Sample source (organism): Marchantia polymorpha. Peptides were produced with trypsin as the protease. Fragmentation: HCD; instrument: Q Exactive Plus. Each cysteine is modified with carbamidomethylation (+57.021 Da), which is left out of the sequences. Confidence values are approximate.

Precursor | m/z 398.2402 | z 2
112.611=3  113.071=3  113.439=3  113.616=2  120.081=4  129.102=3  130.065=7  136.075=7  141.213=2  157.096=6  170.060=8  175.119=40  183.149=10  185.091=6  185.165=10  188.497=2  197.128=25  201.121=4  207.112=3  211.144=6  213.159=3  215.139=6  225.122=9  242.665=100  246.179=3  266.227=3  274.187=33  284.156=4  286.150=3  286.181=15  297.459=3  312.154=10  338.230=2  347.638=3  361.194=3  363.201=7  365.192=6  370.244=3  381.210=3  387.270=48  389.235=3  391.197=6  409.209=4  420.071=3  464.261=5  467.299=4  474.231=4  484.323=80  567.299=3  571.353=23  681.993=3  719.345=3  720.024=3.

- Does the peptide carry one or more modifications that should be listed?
  Yes (cyclisation to pyroglutamate on the N-terminus).

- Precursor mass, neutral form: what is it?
  Neutral mass = 2 × (m/z − 1.00728) = 794.466 Da.

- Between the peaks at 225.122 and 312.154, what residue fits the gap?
  Here the gap is 87.032, a match for serine (S) with its residue mass of 87.032.

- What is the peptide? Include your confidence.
  - (-17.03)-QLSPLVR - 0.99

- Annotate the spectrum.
  y1 175.119, y2 274.187, y3 387.270, y4 484.323, y4++ 242.665, y5 571.353, y5++ 286.181, b2 225.122, b3 312.154, b4 409.209, y3-NH3 370.244, y4-NH3 467.299, b2-H2O 207.112, b4-H2O 391.197, a2 197.128, a4 381.210, p-H2O++ 389.235, internal SP-CO 157.096, internal PL-CO 183.149, internal SP 185.091, internal LV-CO 185.165, internal LS 201.121, internal PL 211.144, internal LV 213.159

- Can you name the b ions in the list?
  b2, b3 and b4.

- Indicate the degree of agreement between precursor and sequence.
  The calculated m/z equals 398.2398; accordingly, the error equals +1.0 ppm.

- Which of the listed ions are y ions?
  y1, y2, y3, y4 and y5.